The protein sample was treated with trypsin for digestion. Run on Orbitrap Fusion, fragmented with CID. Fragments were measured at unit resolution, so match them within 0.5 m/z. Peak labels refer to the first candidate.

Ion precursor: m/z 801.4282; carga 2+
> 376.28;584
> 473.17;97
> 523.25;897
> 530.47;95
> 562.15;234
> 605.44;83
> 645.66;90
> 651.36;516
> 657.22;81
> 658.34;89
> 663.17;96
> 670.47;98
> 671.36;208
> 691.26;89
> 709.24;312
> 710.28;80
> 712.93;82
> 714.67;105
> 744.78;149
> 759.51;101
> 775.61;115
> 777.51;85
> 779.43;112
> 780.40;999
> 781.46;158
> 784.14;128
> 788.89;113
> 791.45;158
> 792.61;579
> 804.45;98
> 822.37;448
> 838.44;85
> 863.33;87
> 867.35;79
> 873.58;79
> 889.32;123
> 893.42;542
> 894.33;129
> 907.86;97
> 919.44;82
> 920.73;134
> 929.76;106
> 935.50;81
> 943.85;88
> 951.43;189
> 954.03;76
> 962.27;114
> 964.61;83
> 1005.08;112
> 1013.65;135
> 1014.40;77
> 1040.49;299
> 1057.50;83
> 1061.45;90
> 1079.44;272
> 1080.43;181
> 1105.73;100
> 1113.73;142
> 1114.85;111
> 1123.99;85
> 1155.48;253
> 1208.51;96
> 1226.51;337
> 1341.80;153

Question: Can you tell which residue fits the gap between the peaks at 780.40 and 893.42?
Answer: Gap: 113.02 | Match: leucine or isoleucine (L/I) | Residue mass: 113.08

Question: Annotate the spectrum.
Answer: y_1 +K[TMT6plex] 376.28, y_2 +F 523.25, y_3 +Q 651.36, y_4 +E 780.40, y_5 +I 893.42, y_6 +F 1040.49, y_7 +D 1155.48, y_9²⁺ +GE 671.36, y_10²⁺ +F 744.78, b_5 562.15, b_6 +F 709.24, b_7 +I 822.37, b_8 +E 951.43, b_9 +Q 1079.44, b_10 +F 1226.51, b_6-H2O 691.26, b_9-H2O 1061.45, b_10-H2O 1208.51, prec-H2O²⁺ 792.61, b_6+i 710.28, y_4+i 781.46, y_5+i 894.33, b_9+i 1080.43

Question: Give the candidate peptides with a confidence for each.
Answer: IFGEDFIEQFK[TMT6plex]
Assignment confidence: very high

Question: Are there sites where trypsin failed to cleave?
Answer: No missed cleavages.

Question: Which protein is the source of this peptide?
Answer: Heat shock 70 kDa protein 12A (HSPA12A, O43301), residues 362 to 372.

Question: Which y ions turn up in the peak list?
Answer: y1, y2, y3, y4, y5, y6, y7, y9 and y10.